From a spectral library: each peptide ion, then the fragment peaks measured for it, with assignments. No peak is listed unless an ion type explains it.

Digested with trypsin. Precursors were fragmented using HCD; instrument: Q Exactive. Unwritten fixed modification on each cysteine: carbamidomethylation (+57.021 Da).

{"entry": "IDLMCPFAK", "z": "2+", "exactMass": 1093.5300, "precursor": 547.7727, "m_z": [200.140, 201.123, 218.150, 229.119, 316.166, 342.204, 360.157, 365.218, 405.160, 462.271, 476.200, 622.300, 753.344, 866.428], "i": [10, 41, 23, 45, 26, 7, 11, 20, 35, 100, 7, 28, 28, 12], "annotation": ["y2-H2O", "a2", "y2", "b2", "internal PFA", "b3", "internal DLM", "y3", "internal LMC", "y4", "internal CPFA", "y5", "y6", "y7"]}
Confidence: high, 99%